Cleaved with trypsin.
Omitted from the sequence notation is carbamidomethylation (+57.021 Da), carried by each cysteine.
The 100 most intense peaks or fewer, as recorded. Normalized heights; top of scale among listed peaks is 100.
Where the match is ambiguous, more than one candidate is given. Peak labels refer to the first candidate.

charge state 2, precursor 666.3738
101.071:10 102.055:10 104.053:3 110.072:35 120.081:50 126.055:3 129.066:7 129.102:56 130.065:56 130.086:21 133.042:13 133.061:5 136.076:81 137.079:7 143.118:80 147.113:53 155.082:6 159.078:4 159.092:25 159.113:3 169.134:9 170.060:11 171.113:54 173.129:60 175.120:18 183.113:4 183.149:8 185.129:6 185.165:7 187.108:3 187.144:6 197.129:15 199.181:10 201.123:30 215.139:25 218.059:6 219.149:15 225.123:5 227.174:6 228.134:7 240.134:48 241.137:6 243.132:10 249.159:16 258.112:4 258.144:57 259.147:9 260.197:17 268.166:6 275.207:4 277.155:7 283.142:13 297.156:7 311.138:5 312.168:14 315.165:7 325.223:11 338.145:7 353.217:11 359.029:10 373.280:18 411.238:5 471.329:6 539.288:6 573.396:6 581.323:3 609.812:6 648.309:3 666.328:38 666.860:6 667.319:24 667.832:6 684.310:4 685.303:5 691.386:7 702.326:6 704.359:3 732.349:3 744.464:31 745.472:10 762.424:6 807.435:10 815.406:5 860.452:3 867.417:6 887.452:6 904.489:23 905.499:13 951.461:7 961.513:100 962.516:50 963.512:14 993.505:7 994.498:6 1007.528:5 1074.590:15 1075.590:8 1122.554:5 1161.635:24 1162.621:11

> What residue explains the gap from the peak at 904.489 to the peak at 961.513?
The peaks are 57.024 apart, matching glycine (G) with residue mass 57.021.

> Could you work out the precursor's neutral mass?
1330.733 Da, the result of (m/z minus 1.00728) times 2.

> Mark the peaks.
{"961.513": "y9+", "143.118": "a2+", "258.144": "b3+", "129.102": "y1-H2O+", "171.113": "b2+", "147.113": "y1+", "962.516": "y9+ iso1", "240.134": "b3-H2O+", "744.464": "y7+", "1161.635": "y11+", "904.489": "y8+", "130.086": "y1-NH3+", "373.280": "y3+", "260.197": "y2+", "1074.590": "y10+", "963.512": "y9+ iso2", "905.499": "y8+ iso1", "133.042": "imm. C(cam)", "353.217": "b4-H2O+", "745.472": "y7+ iso1", "259.147": "b3+ iso1", "1075.590": "y10+ iso1", "297.156": "int. NSI-H2O", "315.165": "int. NSI", "573.396": "y5+", "241.137": "b3-H2O+ iso1", "581.323": "y11++"}

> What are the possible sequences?
GISLGCGNSILIK, 99%

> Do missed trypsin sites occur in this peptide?
No.

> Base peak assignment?
The annotation at m/z 961.513 is y9+, which stands for the last 9 residues (GCGNSILIK), charge 1+.